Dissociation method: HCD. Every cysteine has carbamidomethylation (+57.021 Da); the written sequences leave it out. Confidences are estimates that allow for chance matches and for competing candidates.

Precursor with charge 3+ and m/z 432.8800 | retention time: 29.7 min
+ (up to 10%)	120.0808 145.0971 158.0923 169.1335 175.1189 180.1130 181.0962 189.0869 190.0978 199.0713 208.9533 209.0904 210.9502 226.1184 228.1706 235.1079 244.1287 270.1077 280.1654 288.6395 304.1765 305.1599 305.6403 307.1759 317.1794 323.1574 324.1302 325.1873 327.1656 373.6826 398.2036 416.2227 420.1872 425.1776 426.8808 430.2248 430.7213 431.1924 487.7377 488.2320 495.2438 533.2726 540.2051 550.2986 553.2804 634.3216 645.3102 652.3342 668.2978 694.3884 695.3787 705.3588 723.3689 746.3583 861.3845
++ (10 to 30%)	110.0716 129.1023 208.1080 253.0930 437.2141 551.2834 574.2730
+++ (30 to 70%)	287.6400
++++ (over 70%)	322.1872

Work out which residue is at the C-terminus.
R, arginine.

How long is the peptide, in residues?
11 residues.

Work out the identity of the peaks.
Imm-H = 110.0716, Imm-F = 120.0808, y1-17 = 158.0923, y1 = 175.1189, a2 = 181.0962, b2 = 209.0904, internal-VK = 228.1706, internal-KD = 244.1287, internal-HD = 253.0930, a3 = 280.1654, y4(2+) = 287.6400, y2-18 = 304.1765, y2-17 = 305.1599, y2 = 322.1872, y5(2+) = 323.1574, internal-AHD = 324.1302, y6(2+) = 373.6826, y3-17 = 420.1872, internal-DTAH = 425.1776, prec-18(3+) = 426.8808, b8(2+) = 430.7213, y7(2+) = 431.1924, y3 = 437.2141, b9(2+) = 488.2320, y8(2+) = 495.2438, b5-18 = 533.2726, b5 = 551.2834, y4 = 574.2730, b6-18 = 634.3216, y5 = 645.3102, b6 = 652.3342, b7-18 = 705.3588, b7 = 723.3689, y6 = 746.3583, y7 = 861.3845

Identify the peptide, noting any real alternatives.
1) [-17.0265]-QPVKDTAHDFR (0.99)

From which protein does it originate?
E3 ubiquitin-protein ligase TRIM35 (TRIM35, Q9UPQ4), residues 135 to 145.

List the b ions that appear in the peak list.
b2, b5, b6, b7, b8 and b9.

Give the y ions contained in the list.
y1, y2, y3, y4, y5, y6, y7 and y8.

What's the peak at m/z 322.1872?
You are looking at y2 at m/z 322.1872, which corresponds to the last 2 residues (FR), charge 1+.